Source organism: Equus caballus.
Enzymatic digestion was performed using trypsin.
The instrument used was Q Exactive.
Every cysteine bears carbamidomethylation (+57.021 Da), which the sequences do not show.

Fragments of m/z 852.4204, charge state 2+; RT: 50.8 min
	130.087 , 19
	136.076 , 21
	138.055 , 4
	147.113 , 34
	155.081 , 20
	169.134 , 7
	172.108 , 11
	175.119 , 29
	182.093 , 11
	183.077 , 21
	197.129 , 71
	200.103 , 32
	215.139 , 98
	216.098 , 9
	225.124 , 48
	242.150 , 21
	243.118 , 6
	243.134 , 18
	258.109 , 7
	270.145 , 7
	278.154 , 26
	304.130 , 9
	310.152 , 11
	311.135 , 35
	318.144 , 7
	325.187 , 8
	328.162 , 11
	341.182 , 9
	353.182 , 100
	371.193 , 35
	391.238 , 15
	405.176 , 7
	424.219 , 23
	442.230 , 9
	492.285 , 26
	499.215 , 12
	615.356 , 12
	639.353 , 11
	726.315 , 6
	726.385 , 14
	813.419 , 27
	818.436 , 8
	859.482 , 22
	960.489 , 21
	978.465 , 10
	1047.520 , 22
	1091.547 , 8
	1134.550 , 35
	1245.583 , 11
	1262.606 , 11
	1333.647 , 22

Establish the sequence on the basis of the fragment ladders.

Neutral mass 1702.826 Da (precursor m/z 852.4204, 2+).

Stepping through the y ions from the C-terminus, beginning from water plus a proton (19.018):
y1 147.113: +128.095 = K
y2 278.154: +131.041 = M
y3 391.238: +113.084 = L/I
y4 492.285: +101.047 = T
y5 639.353: +147.068 = F
y6 726.385: +87.032 = S
y7 813.419: +87.034 = S
y8 960.489: +147.070 = F
y9 1047.520: +87.031 = S
y10 1134.550: +87.030 = S
y11 1262.606: +128.056 = Q
y12 1333.647: +71.041 = A
End of the y ladder to MH+: 370.19 = an unassigned stretch

b series, read from the N-terminus, beginning at a proton (1.007):
b2 243.134: +242.127 = maybe E + L/I, or K + N; order not shown
b3 371.193: +128.059 = Q
b4 442.230: +71.037 = A

The steps fix <242.127>QAQSSFSSFTLMK, where a mass stands for residues that they leave open. Leu and Ile weigh the same, so both are written L.

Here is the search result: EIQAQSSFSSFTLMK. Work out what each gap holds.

242.127 = EI (calculated 242.127)
Peptide mass: 1702.824 Da (calculated).

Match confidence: 0.99
Identified fragments: 130.09: y1-NH3+ | 147.11: y1+ | 172.11: QA-CO internal | 200.10: QA internal | 215.14: a2+ | 216.10: QS internal | 225.12: b2-H2O+ | 242.15: IQ internal | 243.13: b2+ | 278.15: y2+ | 328.16: QAQ internal | 353.18: b3-H2O+ | 371.19: b3+ | 391.24: y3+ | 424.22: b4-H2O+ | 442.23: b4+ | 492.29: y4+ | 639.35: y5+ | 726.39: y6+ | 813.42: y7+ | 960.49: y8+ | 1047.52: y9+ | 1134.55: y10+ | 1245.58: y11-NH3+ | 1262.61: y11+ | 1333.65: y12+